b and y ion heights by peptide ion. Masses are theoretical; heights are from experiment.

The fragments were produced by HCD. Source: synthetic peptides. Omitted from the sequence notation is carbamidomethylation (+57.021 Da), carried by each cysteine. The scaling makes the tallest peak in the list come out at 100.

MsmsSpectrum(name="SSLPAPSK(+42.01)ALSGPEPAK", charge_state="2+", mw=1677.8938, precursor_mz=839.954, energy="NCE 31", data=[(147.113, 3, "y1"), (175.071, 3, "b2"), (288.155, 3, "b3"), (315.203, 18, "y3"), (385.208, 4, "b4"), (456.245, 3, "b5"), (520.293, 1, "y10^2"), (541.298, 4, "y5"), (563.809, 2, "y11^2"), (598.320, 13, "y6"), (612.335, 100, "y12^2"), (647.854, 10, "y13^2"), (685.352, 17, "y7"), (696.380, 55, "y14^2"), (752.922, 9, "y15^2"), (798.436, 12, "y8"), (869.473, 17, "y9"), (1039.578, 7, "y10"), (1126.610, 8, "y11"), (1223.663, 62, "y12"), (1294.700, 11, "y13"), (1391.753, 28, "y14")])

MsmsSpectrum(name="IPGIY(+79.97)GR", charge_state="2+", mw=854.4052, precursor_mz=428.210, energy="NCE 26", data=[(211.144, 2, "b2"), (371.668, 100, "y6^2"), (475.170, 2, "y3"), (588.254, 2, "y4"), (645.276, 13, "y5"), (742.328, 8, "y6")])

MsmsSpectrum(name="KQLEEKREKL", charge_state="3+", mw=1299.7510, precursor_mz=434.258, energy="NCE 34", data=[(132.102, 35, "y1"), (260.197, 20, "y2"), (337.221, 48, "y5^2"), (370.245, 7, "b3"), (401.743, 28, "y6^2"), (466.264, 40, "y7^2"), (521.288, 32, "b8^2"), (522.806, 100, "y8^2"), (545.341, 12, "y4"), (585.336, 15, "b9^2"), (586.835, 75, "y9^2"), (673.436, 20, "y5"), (802.478, 20, "y6"), (931.521, 33, "y7")])

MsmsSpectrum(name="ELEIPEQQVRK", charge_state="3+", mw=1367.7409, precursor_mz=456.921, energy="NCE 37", data=[(147.113, 31, "y1"), (243.134, 17, "b2"), (303.214, 10, "y2"), (329.703, 3, "y5^2"), (372.177, 6, "b3"), (394.225, 10, "y6^2"), (402.282, 7, "y3"), (442.751, 100, "y7^2"), (499.293, 5, "y8^2"), (530.341, 26, "y4"), (658.399, 87, "y5"), (787.442, 86, "y6"), (884.495, 57, "y7")])

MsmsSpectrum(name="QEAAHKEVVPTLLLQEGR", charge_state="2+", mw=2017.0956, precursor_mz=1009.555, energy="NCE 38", data=[(175.119, 18, "y1"), (232.140, 15, "y2"), (258.108, 11, "b2"), (329.146, 12, "b3"), (400.183, 4, "b4"), (489.242, 4, "y4"), (537.242, 12, "b5"), (602.326, 7, "y5"), (794.379, 3, "b7"), (893.448, 3, "b8"), (992.516, 4, "b9"), (1026.594, 100, "y9"), (1125.663, 38, "y10"), (1224.731, 29, "y11"), (1353.774, 43, "y12"), (1481.869, 31, "y13")])

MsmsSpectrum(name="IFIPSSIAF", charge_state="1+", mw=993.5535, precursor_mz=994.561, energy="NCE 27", data=[(237.123, 3, "y2"), (261.160, 18, "b2"), (374.244, 8, "b3"), (437.239, 2, "y4"), (471.297, 1, "b4"), (558.329, 2, "b5"), (621.324, 100, "y6"), (645.361, 21, "b6"), (734.408, 13, "y7"), (758.445, 9, "b7"), (829.482, 7, "b8")])

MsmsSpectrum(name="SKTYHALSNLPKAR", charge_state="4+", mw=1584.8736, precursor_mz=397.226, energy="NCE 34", data=[(175.119, 16, "y1"), (216.134, 7, "b2"), (236.156, 24, "y4^2"), (246.156, 13, "y2"), (292.698, 2, "y5^2"), (309.156, 8, "b5^2"), (317.182, 2, "b3"), (344.674, 3, "b6^2"), (349.719, 2, "y6^2"), (369.552, 20, "y10^3"), (374.251, 23, "y3"), (393.235, 13, "y7^2"), (401.216, 3, "b7^2"), (423.907, 3, "y11^3"), (444.732, 3, "b8^2"), (449.777, 8, "y8^2"), (457.589, 5, "y12^3"), (471.304, 100, "y4"), (480.245, 2, "b4"), (485.296, 9, "y9^2"), (500.288, 2, "y13^3"), (501.754, 3, "b9^2"), (553.825, 9, "y10^2"), (558.296, 1, "b10^2"), (584.388, 6, "y5"), (617.304, 3, "b5"), (688.341, 2, "b6"), (698.431, 5, "y6"), (785.463, 13, "y7"), (801.425, 1, "b7"), (898.547, 4, "y8"), (969.584, 3, "y9"), (1002.500, 1, "b9")])

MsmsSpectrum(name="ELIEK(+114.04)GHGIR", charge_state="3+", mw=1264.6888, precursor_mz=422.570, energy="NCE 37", data=[(175.119, 34, "y1"), (241.645, 15, "y4^2"), (243.134, 11, "b2"), (270.156, 7, "y5^2"), (288.203, 8, "y2"), (345.224, 52, "y3"), (391.225, 13, "y6^2"), (455.746, 6, "y7^2"), (482.283, 30, "y4"), (512.288, 4, "y8^2"), (539.305, 100, "y5"), (781.443, 20, "y6"), (910.485, 21, "y7")])

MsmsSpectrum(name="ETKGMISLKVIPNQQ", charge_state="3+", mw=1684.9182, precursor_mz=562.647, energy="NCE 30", data=[(147.076, 96, "y1"), (275.135, 8, "y2"), (416.214, 4, "b4"), (486.231, 14, "y4"), (544.313, 57, "b10^2"), (547.254, 12, "b5"), (600.855, 100, "b11^2"), (649.381, 11, "b12^2"), (660.339, 22, "b6"), (698.383, 10, "y6"), (706.403, 43, "b13^2"), (770.432, 26, "b14^2"), (860.455, 12, "b8"), (988.550, 7, "b9"), (1087.618, 7, "b10"), (1200.702, 17, "b11")])

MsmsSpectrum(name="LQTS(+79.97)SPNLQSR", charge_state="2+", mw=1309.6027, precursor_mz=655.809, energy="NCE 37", data=[(175.119, 51, "y1"), (242.150, 53, "b2"), (262.151, 16, "y2"), (343.198, 15, "b3"), (390.210, 21, "y3"), (503.294, 15, "y4"), (714.389, 100, "y6"), (1069.467, 19, "y9")])